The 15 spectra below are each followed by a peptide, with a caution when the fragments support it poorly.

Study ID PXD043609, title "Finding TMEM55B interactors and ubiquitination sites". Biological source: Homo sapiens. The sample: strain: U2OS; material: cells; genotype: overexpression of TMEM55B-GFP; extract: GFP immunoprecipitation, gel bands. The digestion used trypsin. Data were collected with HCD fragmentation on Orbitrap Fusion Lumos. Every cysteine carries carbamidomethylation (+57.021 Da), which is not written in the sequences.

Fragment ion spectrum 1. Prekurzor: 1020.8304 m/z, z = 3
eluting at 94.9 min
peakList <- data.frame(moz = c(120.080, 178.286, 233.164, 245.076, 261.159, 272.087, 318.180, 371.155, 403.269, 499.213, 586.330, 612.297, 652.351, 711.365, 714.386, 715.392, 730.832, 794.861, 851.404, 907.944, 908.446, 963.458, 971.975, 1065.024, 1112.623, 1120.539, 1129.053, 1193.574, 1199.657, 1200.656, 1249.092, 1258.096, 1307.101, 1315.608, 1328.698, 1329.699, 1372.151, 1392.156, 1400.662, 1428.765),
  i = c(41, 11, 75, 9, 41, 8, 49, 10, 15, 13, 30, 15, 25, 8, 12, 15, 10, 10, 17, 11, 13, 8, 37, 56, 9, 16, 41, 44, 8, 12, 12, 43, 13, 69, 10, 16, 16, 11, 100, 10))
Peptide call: FLGLDEEQSVQLLQCYLQEDYRGTR (0.99)
Precursor mass error: +1.1 ppm
Intensity explained: 79%
Protein match: Nucleoporin NUP188 (NUP188, Q5SRE5)
Position in protein: 81-105
Observed mass: 3059.469 Da
Assignments: F immonium (120.080) | a2 (233.164) | internal DE (245.076) | b2 (261.159) | b3 (318.180) | y5 (652.351) | y11(2+) (730.832) | y12(2+) (794.861) | y13(2+) (851.404) | y14(2+) (907.944) | y14(2+) M+1 (908.446) | y15-17(2+) (963.458) | y15(2+) (971.975) | y17(2+) (1065.024) | y9-17 (1120.539) | y18(2+) (1129.053) | y19(2+) (1193.574) | y20-18(2+) (1249.092) | y20(2+) (1258.096) | y21-17(2+) (1307.101) | y21(2+) (1315.608) | y22(2+) (1372.151) | y23-17(2+) (1392.156) | y23(2+) (1400.662)

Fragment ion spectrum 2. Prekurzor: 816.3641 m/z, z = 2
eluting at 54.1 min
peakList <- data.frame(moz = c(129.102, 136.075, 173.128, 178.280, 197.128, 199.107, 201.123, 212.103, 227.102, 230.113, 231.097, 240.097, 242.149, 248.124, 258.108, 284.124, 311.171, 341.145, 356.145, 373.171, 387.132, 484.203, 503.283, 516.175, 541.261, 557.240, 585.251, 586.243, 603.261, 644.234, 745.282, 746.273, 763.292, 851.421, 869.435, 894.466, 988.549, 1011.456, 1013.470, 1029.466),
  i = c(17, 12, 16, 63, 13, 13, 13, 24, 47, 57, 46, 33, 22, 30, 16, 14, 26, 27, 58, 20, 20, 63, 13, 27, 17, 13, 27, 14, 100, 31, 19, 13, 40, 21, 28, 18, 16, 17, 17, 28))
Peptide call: GALSSGPEGLCPEEQT (0.90)
Precursor mass error: -0.5 ppm
Intensity explained: 74%
Protein match: DCN1-like protein 3 (DCUN1D3, Q8IWE4)
Position in protein: 289-304
Observed mass: 1630.714 Da
Assignments: internal LS-28 (173.128) | internal PE-28 (199.107) | internal LS (201.123) | internal PE (227.102) | y2-18 (230.113) | y2-17 (231.097) | internal EQ-18 (240.097) | b3 (242.149) | y2 (248.124) | internal EQ (258.108) | internal GPE (284.124) | b4-18 (311.171) | internal GPEG (341.145) | internal PEE (356.145) | internal CPE (387.132) | internal PEEQ (484.203) | internal CPEE (516.175) | internal PEGLC (557.240) | y5-18 (585.251) | y5 (603.261) | y6-18 (745.282) | y6 (763.292) | b10-18 (851.421) | b10 (869.435) | b11-18 (1011.456) | b11 (1029.466)

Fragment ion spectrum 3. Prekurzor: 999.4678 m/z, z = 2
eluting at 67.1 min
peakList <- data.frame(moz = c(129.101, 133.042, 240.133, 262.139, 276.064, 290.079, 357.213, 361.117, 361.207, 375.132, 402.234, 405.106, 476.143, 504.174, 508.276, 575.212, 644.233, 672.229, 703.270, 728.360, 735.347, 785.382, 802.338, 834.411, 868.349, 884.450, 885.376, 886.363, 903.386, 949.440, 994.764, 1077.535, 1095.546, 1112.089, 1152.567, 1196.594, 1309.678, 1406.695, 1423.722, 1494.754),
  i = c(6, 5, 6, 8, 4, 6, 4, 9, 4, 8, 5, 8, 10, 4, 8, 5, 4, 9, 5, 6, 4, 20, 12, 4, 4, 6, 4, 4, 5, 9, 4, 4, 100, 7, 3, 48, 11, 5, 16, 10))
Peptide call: VDCEANLTPNVGGYFVDK (0.99)
Precursor mass error: +0.5 ppm
Intensity explained: 85%
Protein match: Endoplasmic reticulum protein SC65 (P3H4, Q92791)
Position in protein: 273-290
Observed mass: 1996.921 Da
Assignments: y1-18 (129.101) | C(cam) immonium (133.042) | y2 (262.139) | internal DC (276.064) | internal CE (290.079) | internal CEA (361.117) | y3 (361.207) | b3 (375.132) | internal DCE (405.106) | internal DCEA (476.143) | b4 (504.174) | y4 (508.276) | b5 (575.212) | b6-17 (672.229) | y6 (728.360) | y7 (785.382) | b7 (802.338) | y8 (884.450) | b8-18 (885.376) | b8-17 (886.363) | b8 (903.386) | y10-18 (1077.535) | y10 (1095.546) | y11 (1196.594) | y12 (1309.678) | y13-17 (1406.695) | y13 (1423.722) | y14 (1494.754)

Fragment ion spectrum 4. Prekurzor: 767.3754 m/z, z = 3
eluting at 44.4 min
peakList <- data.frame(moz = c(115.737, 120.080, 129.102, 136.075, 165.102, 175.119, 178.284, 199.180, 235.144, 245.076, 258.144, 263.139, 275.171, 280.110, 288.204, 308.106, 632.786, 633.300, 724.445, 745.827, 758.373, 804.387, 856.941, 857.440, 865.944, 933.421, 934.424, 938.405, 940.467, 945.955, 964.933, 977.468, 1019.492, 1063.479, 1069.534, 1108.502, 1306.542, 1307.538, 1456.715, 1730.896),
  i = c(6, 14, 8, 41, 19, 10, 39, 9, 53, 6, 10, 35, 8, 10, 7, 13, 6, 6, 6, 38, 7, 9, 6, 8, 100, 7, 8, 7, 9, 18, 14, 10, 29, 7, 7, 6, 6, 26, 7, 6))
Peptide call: YVFCPETTDDEKKDLAIQK (0.60); else something unlisted (0.40)
Observed mass: 2299.104 Da
Assignments: F immonium (120.080) | y1-18 (129.102) | Y immonium (136.075) | a2 (235.144) | internal DE (245.076) | y2-17 (258.144) | b2 (263.139) | y2 (275.171) | internal FC-28 (280.110) | internal FC (308.106) | y15-18(2+) (856.941) | y15-18(2+) M+1 (857.440) | y15(2+) (865.944) | y16(2+) (945.955) | y17(2+) (1019.492)

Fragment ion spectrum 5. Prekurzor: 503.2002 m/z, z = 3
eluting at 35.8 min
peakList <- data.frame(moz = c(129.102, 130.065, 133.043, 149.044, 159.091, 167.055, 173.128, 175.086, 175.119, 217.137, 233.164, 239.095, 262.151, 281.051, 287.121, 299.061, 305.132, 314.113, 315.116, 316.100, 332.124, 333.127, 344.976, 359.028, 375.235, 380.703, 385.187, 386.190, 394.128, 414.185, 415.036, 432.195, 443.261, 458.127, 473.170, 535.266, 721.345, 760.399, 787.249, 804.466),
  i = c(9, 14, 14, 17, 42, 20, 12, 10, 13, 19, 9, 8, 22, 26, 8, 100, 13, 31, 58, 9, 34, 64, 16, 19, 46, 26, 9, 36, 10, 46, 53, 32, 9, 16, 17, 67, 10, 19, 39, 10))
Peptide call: CCHVDDWCLSR (0.99)
Precursor mass error: -1.0 ppm
Intensity explained: 27%
Protein match: Distal membrane-arm assembly complex protein 2 (DMAC2, Q9NW81)
Position in protein: 158-168
Observed mass: 1506.579 Da
Assignments: a1 (133.043) | W immonium (159.091) | y1 (175.119) | y2 (262.151) | y3 (375.235) | b6(2+) (394.128) | b3 (458.127) | y4 (535.266) | y5 (721.345) | b6 (787.249)

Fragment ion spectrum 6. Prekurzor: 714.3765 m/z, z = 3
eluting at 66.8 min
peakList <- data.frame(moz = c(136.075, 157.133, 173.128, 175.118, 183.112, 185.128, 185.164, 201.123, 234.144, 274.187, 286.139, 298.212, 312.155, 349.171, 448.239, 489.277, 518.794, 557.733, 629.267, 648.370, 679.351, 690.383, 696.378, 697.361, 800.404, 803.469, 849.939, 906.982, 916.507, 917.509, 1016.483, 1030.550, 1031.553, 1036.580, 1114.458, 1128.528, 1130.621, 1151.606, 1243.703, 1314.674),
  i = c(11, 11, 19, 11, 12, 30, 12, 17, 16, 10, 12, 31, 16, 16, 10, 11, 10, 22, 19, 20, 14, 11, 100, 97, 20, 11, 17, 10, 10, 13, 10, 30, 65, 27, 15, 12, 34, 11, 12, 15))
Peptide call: VTELVDAVYDPYKPYQLK (0.90)
Precursor mass error: -0.7 ppm
Intensity explained: 24%
Protein match: Conserved oligomeric Golgi complex subunit 7 (COG7, P83436)
Position in protein: 344-361
Observed mass: 2140.108 Da
Assignments: Y immonium (136.075) | a2 (173.128) | b2-18 (183.112) | b2 (201.123) | internal VDA (286.139) | b3-18 (312.155) | y8(2+) (518.794) | y5 (648.370) | y13(2+) (800.404) | y14(2+) (849.939) | y8 (1036.580) | y9 (1151.606) | y10 (1314.674)

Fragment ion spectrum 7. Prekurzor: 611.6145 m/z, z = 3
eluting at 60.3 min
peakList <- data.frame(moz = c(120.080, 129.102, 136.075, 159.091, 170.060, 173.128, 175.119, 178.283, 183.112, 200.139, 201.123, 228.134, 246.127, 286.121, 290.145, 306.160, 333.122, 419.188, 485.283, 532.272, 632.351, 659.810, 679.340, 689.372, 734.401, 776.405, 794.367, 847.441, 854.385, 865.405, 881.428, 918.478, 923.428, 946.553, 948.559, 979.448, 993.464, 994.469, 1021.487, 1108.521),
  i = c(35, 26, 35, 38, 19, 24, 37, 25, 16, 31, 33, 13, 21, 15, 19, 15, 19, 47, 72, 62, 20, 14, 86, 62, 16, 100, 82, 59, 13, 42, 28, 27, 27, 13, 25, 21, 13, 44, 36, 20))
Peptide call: WFKDNYNADFLEDR (0.99)
Precursor mass error: +2.8 ppm
Intensity explained: 39%
Protein match: Sorting nexin-16 (SNX16, P57768)
Position in protein: 171-184
Observed mass: 1831.822 Da
Assignments: F immonium (120.080) | Y immonium (136.075) | W immonium (159.091) | y1 (175.119) | y2 (290.145) | a2 (306.160) | y3 (419.188) | y4 (532.272) | y5 (679.340) | y6 (794.367) | b6 (854.385) | y7 (865.405) | y8 (979.448)

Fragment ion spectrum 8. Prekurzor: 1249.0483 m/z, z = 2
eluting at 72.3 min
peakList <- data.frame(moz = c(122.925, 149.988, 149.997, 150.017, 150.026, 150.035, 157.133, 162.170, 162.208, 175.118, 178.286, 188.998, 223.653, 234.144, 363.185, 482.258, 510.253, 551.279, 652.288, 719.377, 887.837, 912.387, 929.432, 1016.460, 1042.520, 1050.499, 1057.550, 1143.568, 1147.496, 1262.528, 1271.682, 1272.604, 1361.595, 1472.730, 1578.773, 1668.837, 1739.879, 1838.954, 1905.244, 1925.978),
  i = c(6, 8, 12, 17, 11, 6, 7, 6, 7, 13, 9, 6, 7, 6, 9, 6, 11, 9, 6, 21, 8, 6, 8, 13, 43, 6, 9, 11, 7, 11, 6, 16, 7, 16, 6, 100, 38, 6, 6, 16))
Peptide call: ALSTANENDGYVDMSSFNAFESK (0.90)
Precursor mass error: +2.8 ppm
Intensity explained: 15%
Protein match: FYVE, RhoGEF and PH domain-containing protein 5 (FGD5, Q6ZNL6)
Position in protein: 810-832
Observed mass: 2496.082 Da
Assignments: a2 (157.133) | y2 (234.144) | y3 (363.185) | y4 (510.253) | y8 (929.432) | y9 (1016.460) | y10 (1147.496) | y11 (1262.528) | y12 (1361.595)

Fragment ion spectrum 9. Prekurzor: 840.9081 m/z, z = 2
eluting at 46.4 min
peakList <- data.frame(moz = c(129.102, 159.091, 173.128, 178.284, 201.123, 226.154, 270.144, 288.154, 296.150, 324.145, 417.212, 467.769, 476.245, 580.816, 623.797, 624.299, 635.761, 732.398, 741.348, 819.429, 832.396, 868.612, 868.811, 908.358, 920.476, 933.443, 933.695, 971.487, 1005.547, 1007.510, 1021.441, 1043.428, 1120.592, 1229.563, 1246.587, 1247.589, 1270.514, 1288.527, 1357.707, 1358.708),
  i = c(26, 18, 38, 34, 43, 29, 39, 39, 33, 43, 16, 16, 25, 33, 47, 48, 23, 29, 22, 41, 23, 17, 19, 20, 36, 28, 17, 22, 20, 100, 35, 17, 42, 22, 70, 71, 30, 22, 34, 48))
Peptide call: SLSFPKLDSDDSNQK (0.90)
Precursor mass error: +0.8 ppm
Intensity explained: 42%
Protein match: Ubiquitin-associated protein 1 (UBAP1, Q9NZ09)
Position in protein: 265-279
Observed mass: 1679.802 Da
Assignments: y1-18 (129.102) | a2 (173.128) | b2 (201.123) | b3-18 (270.144) | b3 (288.154) | b4-18 (417.212) | y4 (476.245) | y11(2+) (623.797) | y11(2+) M+1 (624.299) | prec-17(2+) (832.396) | y8 (908.358) | y9 (1021.441) | y11-17 (1229.563) | y11 (1246.587) | y11 M+1 (1247.589)

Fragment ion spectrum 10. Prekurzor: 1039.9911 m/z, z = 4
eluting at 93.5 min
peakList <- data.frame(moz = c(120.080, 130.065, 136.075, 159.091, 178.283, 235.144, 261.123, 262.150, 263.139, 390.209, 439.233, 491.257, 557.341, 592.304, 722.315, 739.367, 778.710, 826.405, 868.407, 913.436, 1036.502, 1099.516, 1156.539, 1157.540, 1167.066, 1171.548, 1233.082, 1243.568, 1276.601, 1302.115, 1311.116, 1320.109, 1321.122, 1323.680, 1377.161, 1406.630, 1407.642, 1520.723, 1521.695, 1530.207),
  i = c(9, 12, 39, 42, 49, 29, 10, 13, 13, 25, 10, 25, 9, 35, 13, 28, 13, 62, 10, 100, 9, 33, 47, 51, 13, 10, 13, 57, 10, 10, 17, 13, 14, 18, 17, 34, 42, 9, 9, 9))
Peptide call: YVGFGNTPPPQKKEDDFLNNAMSSLYSGWSSFTTGASR (0.90)
Precursor mass error: +1.9 ppm
Intensity explained: 72%
Protein match: ADP-ribosylation factor GTPase-activating protein 1 (ARFGAP1, Q8N6T3)
Position in protein: 183-220
Observed mass: 4155.935 Da
Assignments: F immonium (120.080) | Y immonium (136.075) | W immonium (159.091) | a2 (235.144) | y2 (262.150) | b2 (263.139) | y4 (390.209) | y5 (491.257) | y6 (592.304) | b7-17 (722.315) | y7 (739.367) | y8 (826.405) | y9 (913.436) | y10 (1099.516) | y11 (1156.539) | y11 M+1 (1157.540) | b21(2+) (1167.066) | y12 (1243.568) | y13 (1406.630) | y13 M+1 (1407.642)

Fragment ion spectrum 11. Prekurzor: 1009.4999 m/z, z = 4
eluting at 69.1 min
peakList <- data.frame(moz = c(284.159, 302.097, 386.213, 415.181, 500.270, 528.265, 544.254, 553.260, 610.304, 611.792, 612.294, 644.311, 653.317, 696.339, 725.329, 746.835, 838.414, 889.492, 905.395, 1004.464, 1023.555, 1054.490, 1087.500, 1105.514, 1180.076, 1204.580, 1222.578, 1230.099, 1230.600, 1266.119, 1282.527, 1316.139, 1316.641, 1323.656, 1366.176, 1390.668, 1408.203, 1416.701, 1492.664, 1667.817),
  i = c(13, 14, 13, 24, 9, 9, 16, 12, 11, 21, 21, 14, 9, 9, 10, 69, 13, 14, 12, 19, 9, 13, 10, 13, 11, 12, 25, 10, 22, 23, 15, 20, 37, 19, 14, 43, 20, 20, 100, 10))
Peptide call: VRSPSSCMVTVTVTATSEQPHIYIPAPASELDSSSTTK (0.90)
Precursor mass error: +2.3 ppm
Intensity explained: 47%
Protein match: Zinc finger protein 185 (ZNF185, O15231)
Position in protein: 536-573
Observed mass: 4033.970 Da
Assignments: b10-18(2+) (544.254) | b10(2+) (553.260) | y6 (610.304) | y12(2+) (611.792) | y12(2+) M+1 (612.294) | b12-18(2+) (644.311) | b12(2+) (653.317) | y7 (725.329) | y8 (838.414) | b8 (905.395) | b9 (1004.464) | y10 (1054.490) | b10-18 (1087.500) | b10 (1105.514) | b11 (1204.580) | y12 (1222.578) | y23(2+) (1230.099) | y23(2+) M+1 (1230.600) | y25(2+) (1316.139) | y25(2+) M+1 (1316.641) | y14 (1390.668)

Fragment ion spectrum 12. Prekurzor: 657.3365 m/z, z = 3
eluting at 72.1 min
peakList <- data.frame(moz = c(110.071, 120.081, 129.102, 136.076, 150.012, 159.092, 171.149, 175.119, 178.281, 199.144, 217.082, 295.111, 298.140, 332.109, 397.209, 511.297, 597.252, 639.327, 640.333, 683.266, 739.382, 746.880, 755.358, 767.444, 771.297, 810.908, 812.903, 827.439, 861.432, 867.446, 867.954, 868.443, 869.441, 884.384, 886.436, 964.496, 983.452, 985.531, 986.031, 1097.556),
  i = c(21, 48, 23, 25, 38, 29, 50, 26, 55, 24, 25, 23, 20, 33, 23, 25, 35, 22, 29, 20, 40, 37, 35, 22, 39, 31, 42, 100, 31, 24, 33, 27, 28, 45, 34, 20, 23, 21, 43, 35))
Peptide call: VVFM[+15.9949]VDLWHPNVAAAER (0.90)
Precursor mass error: -0.2 ppm
Intensity explained: 33%
Protein match: Aspartate beta-hydroxylase domain-containing protein 2 (ASPHD2, Q6ICH7)
Position in protein: 342-358
Observed mass: 1968.988 Da
Assignments: H immonium (110.071) | F immonium (120.081) | W immonium (159.092) | a2 (171.149) | y1 (175.119) | b2 (199.144) | y13(2+) (739.382) | y14(2+) (812.903) | y8 (827.439) | y15(2+) (886.436) | y9 (964.496)

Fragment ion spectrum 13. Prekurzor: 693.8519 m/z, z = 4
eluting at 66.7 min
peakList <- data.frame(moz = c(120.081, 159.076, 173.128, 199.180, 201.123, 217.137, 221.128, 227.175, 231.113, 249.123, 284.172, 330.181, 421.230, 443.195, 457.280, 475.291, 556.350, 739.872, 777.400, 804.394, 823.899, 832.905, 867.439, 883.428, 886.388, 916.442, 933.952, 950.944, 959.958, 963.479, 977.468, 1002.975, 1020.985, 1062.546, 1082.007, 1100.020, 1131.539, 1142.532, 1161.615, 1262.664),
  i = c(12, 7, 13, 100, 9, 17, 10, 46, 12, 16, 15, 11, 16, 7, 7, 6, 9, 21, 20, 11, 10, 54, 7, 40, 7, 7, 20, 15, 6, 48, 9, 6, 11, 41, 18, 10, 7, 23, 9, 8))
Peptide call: LIFTVGTSSTTGETDTVVWNEIHHK (0.99)
Precursor mass error: +0.7 ppm
Intensity explained: 82%
Protein match: Probable E3 ubiquitin-protein ligase DTX2 (DTX2, Q86UW9)
Position in protein: 560-584
Observed mass: 2771.378 Da
Assignments: F immonium (120.081) | internal GT (159.076) | internal TV-28 (173.128) | a2 (199.180) | internal TV (201.123) | internal FT-28 (221.128) | b2 (227.175) | internal FT-18 (231.113) | internal FT (249.123) | y2 (284.172) | y3 (421.230) | b4-18 (457.280) | b4 (475.291) | b5-18 (556.350) | y12(2+) (739.872) | y6 (777.400) | y13(2+) (804.394) | y14-18(2+) (823.899) | y14(2+) (832.905) | y15(2+) (883.428) | y16(2+) (933.952) | y7 (963.479) | y17(2+) (977.468) | y18(2+) (1020.985) | y8 (1062.546) | y20(2+) (1100.020) | y9 (1161.615) | y10 (1262.664)

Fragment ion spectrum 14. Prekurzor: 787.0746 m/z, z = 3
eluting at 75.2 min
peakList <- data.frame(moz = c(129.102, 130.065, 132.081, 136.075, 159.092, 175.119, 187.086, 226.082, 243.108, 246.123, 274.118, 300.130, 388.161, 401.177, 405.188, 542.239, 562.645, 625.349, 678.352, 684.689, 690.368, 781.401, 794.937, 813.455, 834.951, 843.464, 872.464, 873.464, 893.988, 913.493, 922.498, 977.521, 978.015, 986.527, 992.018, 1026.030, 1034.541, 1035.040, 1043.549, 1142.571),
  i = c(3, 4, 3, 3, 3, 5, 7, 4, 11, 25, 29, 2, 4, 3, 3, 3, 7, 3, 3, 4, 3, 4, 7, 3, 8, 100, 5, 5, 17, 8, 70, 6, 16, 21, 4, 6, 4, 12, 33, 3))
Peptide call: SWNQGTPPLELLAERESLYR (0.90)
Precursor mass error: +2.2 ppm
Intensity explained: 85%
Protein match: [F-actin]-monooxygenase MICAL2 (MICAL2, O94851)
Position in protein: 427-446
Observed mass: 2358.202 Da
Assignments: Y immonium (136.075) | W immonium (159.092) | y1 (175.119) | internal NQ (243.108) | a2 (246.123) | b2 (274.118) | internal NQG (300.130) | b3 (388.161) | internal NQGT (401.177) | y10(2+) (625.349) | prec-17(3+) (781.401) | y13(2+) (794.937) | y14-17(2+) (834.951) | y14(2+) (843.464) | y15(2+) (893.988) | y16-18(2+) (913.493) | y16(2+) (922.498) | y17-18(2+) (977.521) | y17-17(2+) (978.015) | y17(2+) (986.527) | y18-18(2+) (1034.541) | y18-17(2+) (1035.040) | y18(2+) (1043.549)

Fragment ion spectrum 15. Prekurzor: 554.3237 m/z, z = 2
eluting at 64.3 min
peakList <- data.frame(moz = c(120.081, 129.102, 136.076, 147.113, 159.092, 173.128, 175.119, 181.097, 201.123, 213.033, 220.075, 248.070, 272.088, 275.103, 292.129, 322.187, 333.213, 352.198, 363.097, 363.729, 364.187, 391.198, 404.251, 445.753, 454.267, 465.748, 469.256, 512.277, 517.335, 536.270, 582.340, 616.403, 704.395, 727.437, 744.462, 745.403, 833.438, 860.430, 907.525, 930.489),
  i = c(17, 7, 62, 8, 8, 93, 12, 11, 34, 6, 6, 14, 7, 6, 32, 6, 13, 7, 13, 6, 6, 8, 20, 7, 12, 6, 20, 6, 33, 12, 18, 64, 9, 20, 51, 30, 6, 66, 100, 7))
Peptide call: SLYQVLASVK (0.99)
Precursor mass error: -0.6 ppm
Intensity explained: 68%
Protein match: FHF complex subunit HOOK-interacting protein 1A (FHIP1A, Q05DH4)
Position in protein: 907-916
Observed mass: 1106.633 Da
Assignments: y1-18 (129.102) | Y immonium (136.076) | y1 (147.113) | a2 (173.128) | b2 (201.123) | internal YQ (292.129) | y3 (333.213) | y7-18(2+) (363.729) | b3 (364.187) | internal YQV (391.198) | y4 (404.251) | y8-17(2+) (445.753) | y8(2+) (454.267) | y5 (517.335) | y6 (616.403) | b6 (704.395) | y7-17 (727.437) | y7 (744.462) | y8 (907.525)